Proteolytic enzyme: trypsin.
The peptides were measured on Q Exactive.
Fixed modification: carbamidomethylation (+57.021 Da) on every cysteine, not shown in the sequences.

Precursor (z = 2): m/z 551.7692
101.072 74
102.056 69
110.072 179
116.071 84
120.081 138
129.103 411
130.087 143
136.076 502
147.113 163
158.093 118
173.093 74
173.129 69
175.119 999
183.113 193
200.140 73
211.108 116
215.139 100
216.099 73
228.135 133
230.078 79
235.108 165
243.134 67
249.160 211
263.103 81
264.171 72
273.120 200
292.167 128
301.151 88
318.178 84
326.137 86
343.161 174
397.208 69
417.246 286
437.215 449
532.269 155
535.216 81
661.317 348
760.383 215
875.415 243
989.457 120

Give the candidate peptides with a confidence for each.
{"LNDVEDVE[Methyl]R": "90%"}

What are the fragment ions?
175.119 (y1); 318.178 (y2); 417.246 (y3); 532.269 (y4); 661.317 (y5); 760.383 (y6); 875.415 (y7); 989.457 (y8); 228.135 (b2); 343.161 (b3); 158.093 (y1-NH3); 301.151 (y2-NH3); 211.108 (b2-NH3); 326.137 (b3-NH3); 200.140 (a2); 215.139 (int(VE[Methyl]-CO)); 230.078 (int(ND)); 243.134 (int(VE[Methyl])); 102.056 (imm E)

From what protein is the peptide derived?
Inorganic pyrophosphatase (ipp-1, Q6MVH7), residues 171 to 179.

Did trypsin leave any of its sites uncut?
None were missed.

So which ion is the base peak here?
m/z 175.119 is due to y1, that is, the last residue (R), charge 1+.

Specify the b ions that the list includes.
b2 and b3.